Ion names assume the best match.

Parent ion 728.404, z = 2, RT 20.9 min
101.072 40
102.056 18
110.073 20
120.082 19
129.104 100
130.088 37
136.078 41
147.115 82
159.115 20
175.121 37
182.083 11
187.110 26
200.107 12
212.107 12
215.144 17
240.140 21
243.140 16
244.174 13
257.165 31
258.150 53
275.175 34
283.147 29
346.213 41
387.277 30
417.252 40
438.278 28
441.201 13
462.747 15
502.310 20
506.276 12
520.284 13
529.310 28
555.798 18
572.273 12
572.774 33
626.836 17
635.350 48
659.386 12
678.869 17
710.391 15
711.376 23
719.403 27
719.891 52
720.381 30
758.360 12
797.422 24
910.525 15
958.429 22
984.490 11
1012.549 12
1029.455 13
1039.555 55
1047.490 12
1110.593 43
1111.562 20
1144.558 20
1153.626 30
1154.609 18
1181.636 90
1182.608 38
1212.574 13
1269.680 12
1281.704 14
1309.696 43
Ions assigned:
147.115  y1
275.175  y2
346.213  y3
417.252  y4
659.386  y6
529.310  y9^2
635.350  y11^2
678.869  y12^2
187.110  b2
797.422  b7
1039.555  b9
520.284  b9^2
1110.593  b10
555.798  b10^2
1181.636  b11
1309.696  b12
129.104  y1-18
130.088  y1-17
257.165  y2-18
258.150  y2-17
626.836  y11-17^2
159.115  a2
1281.704  a12
719.403  parent-18^2
719.891  parent-17^2
200.107  internal AQ
101.072  immonium Q
102.056  immonium E
Possible peptides:
  VSPDRLELEAAQK	almost certain, 99%
Modified residues: none | Formula: C62H106N18O22 | Bond coverage: 8 of 12 | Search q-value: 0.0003 | Protein match: Importin subunit beta-1 (KPNB1, Q14974) | Protein positions: 11-23 | Specificity: one end was not made by the enzyme

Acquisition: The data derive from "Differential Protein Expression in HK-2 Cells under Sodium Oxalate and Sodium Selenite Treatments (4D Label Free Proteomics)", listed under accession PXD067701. The sample originates from Homo sapiens. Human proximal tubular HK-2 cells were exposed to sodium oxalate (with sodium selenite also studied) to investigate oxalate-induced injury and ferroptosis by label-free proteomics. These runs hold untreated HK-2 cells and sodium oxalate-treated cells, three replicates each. Sample conditions: strain: HK-2; material: cells. enzyme=trypsin. The measurements used Q Exactive as the mass spectrometer and HCD for fragmentation.